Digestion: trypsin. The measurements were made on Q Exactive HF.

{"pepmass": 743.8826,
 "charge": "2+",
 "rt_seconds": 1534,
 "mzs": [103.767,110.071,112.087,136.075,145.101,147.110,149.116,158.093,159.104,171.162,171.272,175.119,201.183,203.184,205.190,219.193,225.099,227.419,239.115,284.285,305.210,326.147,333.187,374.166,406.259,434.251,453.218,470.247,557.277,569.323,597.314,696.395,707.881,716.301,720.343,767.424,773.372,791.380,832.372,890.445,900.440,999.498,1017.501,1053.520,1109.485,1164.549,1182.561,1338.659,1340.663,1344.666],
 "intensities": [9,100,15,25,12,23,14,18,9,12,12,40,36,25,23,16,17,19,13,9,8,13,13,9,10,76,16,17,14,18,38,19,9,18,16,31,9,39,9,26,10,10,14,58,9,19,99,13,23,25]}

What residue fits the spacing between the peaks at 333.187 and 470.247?
A gap of 137.060 fits histidine (H), residue mass 137.059.

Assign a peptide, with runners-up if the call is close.
1. (itraq8)-EYVAYSHTGR - 99%

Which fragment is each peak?
imm. H 110.071
b1 434.251
y9 1053.520
y1 175.119
y7 791.380
b2 597.314
b4 767.424
y8 890.445
imm. Y 136.075
b3 696.395
y1-NH3 158.093
a2 569.323
y4 470.247
internal SH 225.099
y6 720.343
y4-NH3 453.218
imm. R-NH3 112.087
y5 557.277
y3 333.187
internal SHT 326.147
internal HT 239.115
a1 406.259
b6-H2O 999.498
y7-H2O 773.372
cleaved tag 305.210

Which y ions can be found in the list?
y1, y3, y4, y5, y6, y7, y8 and y9.